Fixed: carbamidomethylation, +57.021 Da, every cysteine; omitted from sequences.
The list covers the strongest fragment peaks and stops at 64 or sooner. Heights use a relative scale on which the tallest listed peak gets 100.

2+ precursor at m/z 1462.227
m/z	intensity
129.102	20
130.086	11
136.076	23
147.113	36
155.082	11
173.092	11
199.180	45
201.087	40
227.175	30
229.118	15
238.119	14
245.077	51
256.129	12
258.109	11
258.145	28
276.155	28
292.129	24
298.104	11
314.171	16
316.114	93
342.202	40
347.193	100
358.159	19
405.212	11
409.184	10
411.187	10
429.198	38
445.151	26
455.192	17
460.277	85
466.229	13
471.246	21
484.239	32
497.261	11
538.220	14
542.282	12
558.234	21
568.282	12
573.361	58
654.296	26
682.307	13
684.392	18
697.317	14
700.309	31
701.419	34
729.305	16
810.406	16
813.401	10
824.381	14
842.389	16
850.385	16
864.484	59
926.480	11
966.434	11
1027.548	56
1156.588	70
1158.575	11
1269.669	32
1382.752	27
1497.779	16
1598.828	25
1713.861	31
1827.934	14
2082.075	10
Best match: LIDEAEGGGPGTLDTDLIEYYQLLAEK
How sure: very high, 99%
Modified residues: none
Theoretical neutral mass: 2922.4386 Da
Bond coverage: 19 of 26
Assigned peaks: 147.113 = y_1; 276.155 = y_2; 347.193 = y_3; 460.277 = y_4; 573.361 = y_5; 701.419 = y_6; 864.484 = y_7; 1027.548 = y_8; 1156.588 = y_9; 1269.669 = y_10; 1382.752 = y_11; 1497.779 = y_12; 1598.828 = y_13; 1713.861 = y_14; 2082.075 = y_18; 227.175 = b_2; 342.202 = b_3; 471.246 = b_4; 542.282 = b_5; 842.389 = b_9; 129.102 = y_1-18; 130.086 = y_1-17; 258.145 = y_2-18; 684.392 = y_6-17; 824.381 = b_9-18; 199.180 = a_2; 155.082 = int GP; 173.092 = int EA-28; 201.087 = int EA; 229.118 = int ID; 238.119 = int PGT-18; 245.077 = int DE; 256.129 = int PGT; 258.109 = int AEG; 292.129 = int YQ; 298.104 = int DEA-18; 314.171 = int LAE; 316.114 = int DEA; 358.159 = int IDE; 405.212 = int YQL; 429.198 = int IDEA; 455.192 = int YYQ; 484.239 = int PGTLD; 136.076 = imm(Y)

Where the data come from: Organisms in this study: Spodoptera frugiperda and Trichoplusia ni. Sample details: strain: Sf21; material: cells; extract: tryptic peptides, high pH reversed-phase prefractionated; method: MaxQuant Andromeda peak list, HCD FTMS. Proteolytic enzyme: trypsin. Note that fragments of known charge are reported as if singly charged.